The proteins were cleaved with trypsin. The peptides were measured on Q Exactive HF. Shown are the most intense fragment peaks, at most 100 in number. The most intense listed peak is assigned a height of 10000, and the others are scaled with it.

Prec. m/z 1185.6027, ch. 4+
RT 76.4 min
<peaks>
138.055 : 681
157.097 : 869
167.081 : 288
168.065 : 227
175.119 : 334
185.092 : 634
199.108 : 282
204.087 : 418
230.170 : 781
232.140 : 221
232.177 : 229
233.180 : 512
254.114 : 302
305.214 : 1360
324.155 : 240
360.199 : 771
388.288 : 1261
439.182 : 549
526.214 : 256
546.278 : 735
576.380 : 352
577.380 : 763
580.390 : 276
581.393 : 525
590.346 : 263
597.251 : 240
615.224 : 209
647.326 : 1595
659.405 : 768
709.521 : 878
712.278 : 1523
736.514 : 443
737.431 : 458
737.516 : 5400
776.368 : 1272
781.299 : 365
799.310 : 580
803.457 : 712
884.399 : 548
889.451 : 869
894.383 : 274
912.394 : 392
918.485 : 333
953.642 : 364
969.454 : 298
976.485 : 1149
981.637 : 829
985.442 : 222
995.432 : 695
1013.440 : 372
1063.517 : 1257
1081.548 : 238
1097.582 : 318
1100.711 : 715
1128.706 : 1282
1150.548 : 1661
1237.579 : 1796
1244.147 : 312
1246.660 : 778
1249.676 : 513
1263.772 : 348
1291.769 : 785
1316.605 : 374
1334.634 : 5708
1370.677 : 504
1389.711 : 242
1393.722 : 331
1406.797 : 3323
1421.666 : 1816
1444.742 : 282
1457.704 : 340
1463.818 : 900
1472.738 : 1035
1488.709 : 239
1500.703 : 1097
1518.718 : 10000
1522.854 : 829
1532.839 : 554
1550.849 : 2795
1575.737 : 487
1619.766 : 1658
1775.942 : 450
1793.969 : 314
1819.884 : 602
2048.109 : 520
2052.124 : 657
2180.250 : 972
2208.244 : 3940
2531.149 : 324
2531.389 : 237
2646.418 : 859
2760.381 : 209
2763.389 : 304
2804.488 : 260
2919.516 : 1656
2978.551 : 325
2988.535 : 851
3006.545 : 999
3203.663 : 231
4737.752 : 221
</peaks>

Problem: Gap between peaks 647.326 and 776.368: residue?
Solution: The separation is 129.042, consistent with glutamate (E) at residue mass 129.043.

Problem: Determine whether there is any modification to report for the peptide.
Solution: Yes, it bears a TMTpro tag on the N-terminus, a TMTpro tag on K1 and a TMTpro tag on K11.

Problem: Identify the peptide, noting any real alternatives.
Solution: (+304.21)-K(+304.21)PFFYDGSPEK(+304.21)PPEDSADSLTPSPSSSSLETWGAGR
Confidence: almost certain, 99%
Could also be: none

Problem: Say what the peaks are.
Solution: internal-SP-28 = 157.10 | internal-SP-18 = 167.08 | y1 = 175.12 | internal-SP = 185.09 | internal-TP = 199.11 | y2 = 232.14 | tag ion = 305.21 | internal-PPE = 324.16 | y4 = 360.20 | internal-PPED = 439.18 | internal-PPEDS = 526.21 | y5 = 546.28 | internal-PPEDSA = 597.25 | internal-PEDSAD = 615.22 | y6 = 647.33 | internal-PEK(+304.21) = 659.41 | a1 = 709.52 | b1 = 737.52 | y7 = 776.37 | y8 = 889.45 | a3 = 953.64 | y9 = 976.49 | b3 = 981.64 | y10 = 1063.52 | a4 = 1100.71 | b4 = 1128.71 | y11 = 1150.55 | y12 = 1237.58 | a5 = 1263.77 | b5 = 1291.77 | y13 = 1334.63 | b6 = 1406.80 | y14 = 1421.67 | b7 = 1463.82 | y15-18 = 1500.70 | y15 = 1518.72 | a8 = 1522.85 | b8-18 = 1532.84 | b8 = 1550.85 | y16 = 1619.77 | y18 = 1819.88 | y25 = 2531.15 | b21-18 = 3203.66

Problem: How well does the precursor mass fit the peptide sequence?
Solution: Referenced to the computed m/z of 1185.6038, the error is -0.9 ppm.

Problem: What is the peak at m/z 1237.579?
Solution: Assignment for m/z 1237.579: y12, i.e. the last 12 residues (SSSSLETWGAGR), charge 1+.

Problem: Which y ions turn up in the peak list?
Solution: y1, y2, y4, y5, y6, y7, y8, y9, y10, y11, y12, y13, y14, y15, y16, y18 and y25.